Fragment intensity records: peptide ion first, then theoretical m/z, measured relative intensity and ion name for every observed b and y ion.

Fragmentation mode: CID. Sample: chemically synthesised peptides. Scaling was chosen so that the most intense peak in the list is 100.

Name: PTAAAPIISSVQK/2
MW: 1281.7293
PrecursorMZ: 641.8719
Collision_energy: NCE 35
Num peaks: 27
199.108 2 b2
270.145 5 b3
275.171 1 y2
331.198 1 y6^2+
341.182 9 b4
374.240 1 y3
412.219 24 b5
436.266 1 y8^2+
461.272 4 y4
471.785 1 y9^2+
507.303 1 y10^2+
509.272 1 b6
548.304 7 y5
593.346 1 y12^2+
622.356 3 b7
661.388 4 y6
735.440 3 b8
774.472 1 y7
822.472 2 b9
871.525 100 y8
909.504 1 b10
942.562 19 y9
1008.572 1 b11
1013.599 9 y10
1084.636 14 y11
1136.631 1 b12
1185.684 2 y12

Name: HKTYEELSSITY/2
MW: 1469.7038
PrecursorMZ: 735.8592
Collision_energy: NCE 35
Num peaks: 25
266.161 5 b2
283.129 33 y2
367.209 2 b3
394.682 1 b6^2+
396.213 3 y3
451.224 3 b7^2+
483.245 3 y4
530.272 5 b4
538.256 18 b9^2+
594.798 40 b10^2+
645.322 100 b11^2+
659.315 13 b5
667.330 1 y11^2+
683.361 8 y6
788.357 13 b6
812.404 2 y7
901.441 32 b7
941.446 2 y8
988.473 18 b8
1075.505 15 b9
1104.510 1 y9
1188.589 61 b10
1205.557 3 y10
1289.637 2 b11
1333.652 2 y11

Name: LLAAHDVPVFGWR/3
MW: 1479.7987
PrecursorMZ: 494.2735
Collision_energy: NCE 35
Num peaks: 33
175.119 1 y1
181.103 1 y2^2+
227.175 9 b2
283.148 21 y4^2+
298.213 1 b3
311.171 2 b6^2+
360.706 10 b7^2+
361.198 9 y2
369.250 1 b4
381.208 60 y6^2+
409.232 33 b8^2+
418.220 32 y3
430.742 3 y7^2+
458.766 52 b9^2+
488.256 4 y8^2+
506.309 1 b5
532.300 20 b10^2+
556.785 3 y9^2+
560.811 6 b11^2+
565.288 71 y4
592.304 4 y10^2+
621.336 3 b6
627.823 100 y11^2+
664.357 9 y5
684.365 10 y12^2+
720.404 40 b7
761.409 20 y6
817.457 1 b8
860.478 1 y7
916.525 13 b9
975.505 1 y8
1063.594 1 b10
1120.615 1 b11

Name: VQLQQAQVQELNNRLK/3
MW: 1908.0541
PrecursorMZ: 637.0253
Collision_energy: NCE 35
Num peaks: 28
228.134 7 b2
260.197 1 y2
341.218 3 b3
379.238 1 y6^2+
416.298 1 y3
443.759 1 y7^2+
469.277 1 b4
507.788 1 y8^2+
530.341 1 y4
557.322 1 y9^2+
621.352 2 y10^2+
644.384 1 y5
656.870 7 y11^2+
668.373 1 b6
720.900 11 y12^2+
757.468 1 y6
784.929 24 y13^2+
796.431 1 b7
825.440 1 b14^2+
841.471 100 y14^2+
886.510 1 y7
895.500 1 b8
905.500 2 y15^2+
1014.569 1 y8
1023.558 1 b9
1113.637 1 y9
1152.601 1 b10
1265.685 1 b11

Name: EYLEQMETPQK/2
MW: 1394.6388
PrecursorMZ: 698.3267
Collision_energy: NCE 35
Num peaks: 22
275.171 5 y2
293.113 8 b2
367.181 1 y6^2+
372.224 61 y3
406.197 5 b3
431.210 1 y7^2+
473.272 100 y4
495.732 5 y8^2+
535.240 10 b4
552.274 14 y9^2+
602.314 52 y5
633.805 3 y10^2+
663.298 12 b5
733.355 55 y6
794.339 14 b6
861.413 54 y7
923.382 44 b7
990.456 38 y8
1024.429 32 b8
1103.540 20 y9
1121.482 1 b9
1249.541 7 b10

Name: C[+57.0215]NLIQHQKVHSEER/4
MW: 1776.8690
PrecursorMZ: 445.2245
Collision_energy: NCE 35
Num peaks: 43
152.584 1 y2^2+
175.119 7 y1
217.106 2 y3^2+
260.622 9 y4^2+
275.081 21 b2
295.491 1 y7^3+
304.162 22 y2
329.151 10 y5^2+
338.177 3 y8^3+
341.512 3 b8^3+
378.685 8 y6^2+
383.687 34 b6^2+
383.863 34 y9^3+
388.165 21 b3
420.221 12 b10^3+
426.550 29 y10^3+
447.716 1 b7^2+
449.231 1 b11^3+
464.244 100 y11^3+
492.246 11 b12^3+
501.249 7 b4
506.762 19 y8^2+
511.764 3 b8^2+
520.236 30 y4
535.260 9 b13^3+
539.953 50 y13^3+
561.298 4 b9^2+
575.292 45 y9^2+
629.308 15 b5
639.321 9 y10^2+
657.295 9 y5
673.343 1 b11^2+
695.863 6 y11^2+
737.865 1 b12^2+
752.405 1 y12^2+
756.363 2 y6
766.366 1 b6
802.386 1 b13^2+
809.426 1 y13^2+
884.458 2 y7
894.425 1 b7
1012.517 1 y8
1121.588 1 b9

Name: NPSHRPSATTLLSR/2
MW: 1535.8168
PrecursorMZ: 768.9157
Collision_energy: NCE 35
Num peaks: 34
262.151 2 y2
299.135 1 b3
375.235 1 y3
381.229 1 y7^2+
424.212 1 b8^2+
424.745 1 y8^2+
436.194 4 b4
473.272 1 y9^2+
474.736 1 b9^2+
488.319 5 y4
525.260 6 b10^2+
551.322 5 y10^2+
581.802 10 b11^2+
589.367 4 y5
592.295 17 b5
619.852 15 y11^2+
638.344 9 b12^2+
663.368 29 y12^2+
681.860 6 b13^2+
689.348 2 b6
690.414 4 y6
711.894 13 y13^2+
761.452 6 y7
776.380 1 b7
847.417 2 b8
848.484 2 y8
945.536 100 y9
948.465 2 b9
1049.512 2 b10
1101.637 1 y10
1162.596 7 b11
1275.680 7 b12
1325.728 1 y12
1362.712 11 b13

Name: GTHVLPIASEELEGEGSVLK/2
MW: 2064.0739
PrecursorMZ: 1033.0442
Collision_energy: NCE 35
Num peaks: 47
296.135 4 b3
359.265 2 y3
395.204 19 b4
446.297 4 y4
503.272 4 b10^2+
503.319 4 y5
508.288 35 b5
567.793 1 b11^2+
595.301 1 y11^2+
605.341 3 b6
624.335 2 b12^2+
632.361 4 y6
689.383 10 y7
717.367 2 b14^2+
718.425 6 b7
730.878 2 y14^2+
779.404 4 y15^2+
781.888 1 b15^2+
789.462 10 b8
810.399 1 b16^2+
818.425 6 y8
835.946 3 y16^2+
876.494 3 b9
885.480 2 y17^2+
903.449 5 b18^2+
931.509 4 y9
954.010 29 y18^2+
959.991 6 b19^2+
1004.534 8 y19^2+
1005.536 11 b10
1060.552 5 y10
1134.579 5 b11
1189.595 6 y11
1247.663 8 b12
1276.627 12 y12
1347.664 12 y13
1376.706 6 b13
1433.727 2 b14
1460.748 10 y14
1557.801 100 y15
1562.770 5 b15
1619.791 1 b16
1670.885 20 y16
1706.823 1 b17
1769.953 4 y17
1805.892 1 b18
1918.976 1 b19

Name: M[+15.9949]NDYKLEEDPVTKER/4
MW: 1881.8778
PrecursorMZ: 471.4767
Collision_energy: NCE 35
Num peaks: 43
175.119 3 y1
178.440 1 y4^3+
211.462 1 y5^3+
262.086 6 b2
267.156 4 y4^2+
282.156 2 y7^3+
304.162 1 y2
316.690 2 y5^2+
325.170 3 y8^3+
365.216 100 y6^2+
368.184 2 y9^3+
377.113 11 b3
391.181 4 b6^2+
405.879 8 y10^3+
422.730 5 y7^2+
432.257 5 y3
448.577 6 y11^3+
455.702 64 b7^2+
487.251 14 y8^2+
502.931 30 y12^3+
520.224 2 b8^2+
527.248 1 b13^3+
533.304 15 y4
540.176 2 b4
541.274 20 y13^3+
551.772 13 y9^2+
570.263 2 b14^3+
577.737 38 b9^2+
579.288 13 y14^3+
608.314 14 y10^2+
626.264 2 b10^2+
632.373 4 y5
668.271 4 b5
672.362 2 y11^2+
675.798 1 b11^2+
726.322 2 b12^2+
729.425 3 y6
753.894 1 y12^2+
781.355 2 b6
790.369 1 b13^2+
844.452 1 y7
868.429 1 y14^2+
910.398 1 b7

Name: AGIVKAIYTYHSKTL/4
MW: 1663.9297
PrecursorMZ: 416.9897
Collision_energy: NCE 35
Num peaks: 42
129.066 3 b2
132.102 1 y1
181.126 1 y3^2+
233.150 1 y2
235.160 1 b5^2+
242.150 2 b3
250.138 1 y6^3+
283.820 1 y7^3+
293.171 1 y5^2+
327.221 1 b7^2+
338.175 2 y8^3+
341.218 2 b4
374.703 1 y6^2+
375.869 1 y9^3+
399.549 5 y10^3+
406.561 1 b11^3+
425.227 1 y7^2+
435.571 1 b12^3+
442.247 3 y11^3+
448.277 1 y4
459.276 1 b9^2+
469.313 5 b5
475.270 34 y12^3+
506.759 19 y8^2+
511.952 2 b14^3+
512.964 70 y13^3+
531.971 100 y14^3+
540.350 3 b6
563.301 3 y9^2+
585.336 1 y5
598.819 5 y10^2+
609.338 1 b11^2+
653.434 1 b7
662.867 2 y11^2+
712.401 1 y12^2+
716.901 1 b13^2+
748.399 1 y6
767.425 1 b14^2+
816.498 1 b8
849.446 1 y7
917.545 1 b9
1012.510 1 y8

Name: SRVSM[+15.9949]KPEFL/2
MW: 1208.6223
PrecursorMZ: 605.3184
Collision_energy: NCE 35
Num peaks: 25
244.140 16 b2
279.170 21 y2
289.142 1 b5^2+
317.184 1 y5^2+
343.209 11 b3
353.189 1 b6^2+
390.702 1 y6^2+
401.716 6 b7^2+
408.213 4 y3
430.241 10 b4
434.218 16 y7^2+
466.237 46 b8^2+
483.752 2 y8^2+
505.266 78 y4
539.771 87 b9^2+
577.276 45 b5
633.361 8 y5
705.371 100 b6
780.396 2 y6
802.424 2 b7
867.428 10 y7
931.467 19 b8
966.496 6 y8
1078.535 1 b9
1122.598 1 y9

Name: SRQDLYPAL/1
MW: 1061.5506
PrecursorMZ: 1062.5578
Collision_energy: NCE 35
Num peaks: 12
300.192 1 y3
372.199 4 b3
463.255 6 y4
487.226 100 b4
576.339 1 y5
600.310 34 b5
691.366 1 y6
763.373 56 b6
819.425 1 y7
860.426 4 b7
931.463 20 b8
975.526 2 y8

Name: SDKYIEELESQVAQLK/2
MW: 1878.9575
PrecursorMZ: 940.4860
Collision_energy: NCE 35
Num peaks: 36
331.161 6 b3
388.255 10 y3
459.293 28 y4
494.225 30 b4
508.293 1 y9^2+
554.264 1 b9^2+
558.361 17 y5
597.780 1 b10^2+
607.309 32 b5
661.809 1 b11^2+
686.420 12 y6
711.343 2 b12^2+
736.351 24 b6
746.862 3 b13^2+
773.452 76 y7
775.409 2 y13^2+
810.891 7 b14^2+
839.457 54 y14^2+
865.394 25 b7
867.433 9 b15^2+
896.970 3 y15^2+
902.494 75 y8
978.478 31 b8
1015.578 59 y9
1107.520 39 b9
1144.621 64 y10
1194.552 11 b10
1273.663 100 y11
1322.611 16 b11
1386.747 63 y12
1421.679 28 b12
1492.717 24 b13
1549.811 36 y13
1620.775 21 b14
1677.906 1 y14
1733.859 10 b15